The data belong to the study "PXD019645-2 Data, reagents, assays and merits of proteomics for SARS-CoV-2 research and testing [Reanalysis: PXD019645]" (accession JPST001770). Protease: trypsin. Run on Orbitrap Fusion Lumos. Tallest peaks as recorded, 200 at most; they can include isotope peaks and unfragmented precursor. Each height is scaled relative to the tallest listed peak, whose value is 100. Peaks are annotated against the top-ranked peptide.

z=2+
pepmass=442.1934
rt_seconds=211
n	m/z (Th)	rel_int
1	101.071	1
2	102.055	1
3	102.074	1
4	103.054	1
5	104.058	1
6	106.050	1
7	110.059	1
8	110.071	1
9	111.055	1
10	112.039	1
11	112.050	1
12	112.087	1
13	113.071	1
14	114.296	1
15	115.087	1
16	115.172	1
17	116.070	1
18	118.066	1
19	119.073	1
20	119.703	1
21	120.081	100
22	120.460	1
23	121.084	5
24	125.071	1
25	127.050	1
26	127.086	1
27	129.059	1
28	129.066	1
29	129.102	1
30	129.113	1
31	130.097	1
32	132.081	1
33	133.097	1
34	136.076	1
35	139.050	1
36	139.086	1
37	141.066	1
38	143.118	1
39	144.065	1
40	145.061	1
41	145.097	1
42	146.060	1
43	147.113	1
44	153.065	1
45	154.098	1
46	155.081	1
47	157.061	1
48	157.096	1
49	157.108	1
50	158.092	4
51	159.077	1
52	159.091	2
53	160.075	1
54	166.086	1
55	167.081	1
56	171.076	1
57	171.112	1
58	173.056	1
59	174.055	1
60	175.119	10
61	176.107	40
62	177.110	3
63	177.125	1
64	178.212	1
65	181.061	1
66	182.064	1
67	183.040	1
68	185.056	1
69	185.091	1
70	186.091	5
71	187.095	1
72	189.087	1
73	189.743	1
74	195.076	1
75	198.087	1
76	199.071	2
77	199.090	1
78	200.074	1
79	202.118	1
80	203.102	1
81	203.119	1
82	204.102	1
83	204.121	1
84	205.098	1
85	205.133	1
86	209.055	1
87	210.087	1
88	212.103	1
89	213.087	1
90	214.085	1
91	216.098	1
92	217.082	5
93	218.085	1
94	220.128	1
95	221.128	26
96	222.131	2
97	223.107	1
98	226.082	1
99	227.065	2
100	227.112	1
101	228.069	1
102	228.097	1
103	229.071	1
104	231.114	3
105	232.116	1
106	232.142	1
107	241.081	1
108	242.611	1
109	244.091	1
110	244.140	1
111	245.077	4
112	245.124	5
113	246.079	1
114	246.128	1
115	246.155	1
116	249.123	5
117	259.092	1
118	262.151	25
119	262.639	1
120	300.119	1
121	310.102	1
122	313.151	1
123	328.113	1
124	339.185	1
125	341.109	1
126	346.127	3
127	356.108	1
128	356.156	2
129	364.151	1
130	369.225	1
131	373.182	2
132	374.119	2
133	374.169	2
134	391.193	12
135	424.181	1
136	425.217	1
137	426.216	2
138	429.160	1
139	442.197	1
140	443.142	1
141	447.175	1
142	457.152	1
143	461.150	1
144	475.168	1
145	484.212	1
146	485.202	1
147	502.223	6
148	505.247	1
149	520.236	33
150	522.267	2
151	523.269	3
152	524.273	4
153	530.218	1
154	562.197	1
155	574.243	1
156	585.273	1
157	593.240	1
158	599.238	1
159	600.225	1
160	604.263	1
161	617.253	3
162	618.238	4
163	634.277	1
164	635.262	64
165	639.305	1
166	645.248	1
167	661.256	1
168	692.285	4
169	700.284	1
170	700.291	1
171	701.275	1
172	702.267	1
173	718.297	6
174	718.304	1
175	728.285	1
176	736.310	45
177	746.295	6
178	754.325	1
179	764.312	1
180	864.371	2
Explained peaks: 120.081 (imm F), 635.262 (y5), 736.310 (y6), 520.236 (y4), 221.128 (a2), 262.151 (y2), 391.193 (y3), 175.119 (y1), 502.223 (y4-H2O), 718.297 (y6-H2O), 245.124 (y2-NH3), 217.082 (internal-TD), 121.084 (imm F M+1), 249.123 (b2), 245.077 (internal-DE), 158.092 (y1-NH3), 618.238 (y5-NH3), 231.114 (b2-H2O), 617.253 (y5-H2O), 346.127 (internal-TDE), 199.071 (internal-TD-H2O), 374.119 (internal-DEE), 222.131 (a2 M+1), 373.182 (y3-H2O), 374.169 (y3-NH3), 227.065 (internal-DE-H2O), 189.087 (internal-TD-CO), 328.113 (internal-TDE-H2O), 356.108 (internal-DEE-H2O), 259.092 (internal-EE), 112.087 (imm R-NH3), 475.168 (internal-TDEE), 102.055 (imm E), 244.140 (y2-H2O), 364.151 (b3), 241.081 (internal-EE-H2O), 157.108 (y1-H2O), 461.150 (internal-DEES), 228.069 (internal-DE-H2O M+1), 246.128 (y2-NH3 M+1), 200.074 (internal-TD-H2O M+1), 232.116 (b2-H2O M+1), 246.079 (internal-DE M+1), 129.113 (imm R), 218.085 (internal-TD M+1), 229.071 (internal-DE-H2O M+2)
Peptide: FTDEESR
Conf.: very strong
PTMs: none
Chemical formula: C36H54N10O16
Calculated mass: 882.3719 Da
Share of listed intensity explained: 77%
Residues whose order the peaks leave open: none